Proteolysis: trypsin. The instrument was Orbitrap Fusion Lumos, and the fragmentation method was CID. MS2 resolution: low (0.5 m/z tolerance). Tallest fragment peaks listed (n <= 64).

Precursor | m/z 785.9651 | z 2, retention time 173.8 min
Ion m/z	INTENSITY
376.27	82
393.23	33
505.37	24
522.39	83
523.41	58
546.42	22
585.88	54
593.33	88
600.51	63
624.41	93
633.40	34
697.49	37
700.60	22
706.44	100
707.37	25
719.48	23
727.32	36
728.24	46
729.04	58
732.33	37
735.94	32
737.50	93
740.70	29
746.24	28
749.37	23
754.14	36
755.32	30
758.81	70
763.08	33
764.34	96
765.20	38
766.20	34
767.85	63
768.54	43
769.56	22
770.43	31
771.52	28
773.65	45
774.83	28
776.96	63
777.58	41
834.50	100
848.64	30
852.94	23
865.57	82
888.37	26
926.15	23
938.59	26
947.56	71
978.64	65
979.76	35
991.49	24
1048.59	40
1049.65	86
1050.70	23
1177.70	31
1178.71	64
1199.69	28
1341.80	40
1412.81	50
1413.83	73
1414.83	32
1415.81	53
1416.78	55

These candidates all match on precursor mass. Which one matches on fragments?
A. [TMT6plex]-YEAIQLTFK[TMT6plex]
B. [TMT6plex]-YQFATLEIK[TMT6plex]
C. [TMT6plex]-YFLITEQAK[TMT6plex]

A, namely [TMT6plex]-YEAIQLTFK[TMT6plex]. b and y ions that find a matching peak: 15 for A, 4 for B and 4 for C.

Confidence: 0.99
Explained peaks: 376.27 is y1 | 393.23 is b1 | 505.37 is y2-H2O | 522.39 is b2 | 523.41 is y2 | 593.33 is b3 | 624.41 is y3 | 706.44 is b4 | 707.37 is b4 13C | 719.48 is y4-H2O | 737.50 is y4 | 776.96 is prec-H2O 2+ | 834.50 is b5 | 865.57 is y5 | 947.56 is b6 | 978.64 is y6 | 979.76 is y6 13C | 1048.59 is b7 | 1049.65 is y7 | 1050.70 is y7 13C | 1177.70 is b8-H2O | 1178.71 is y8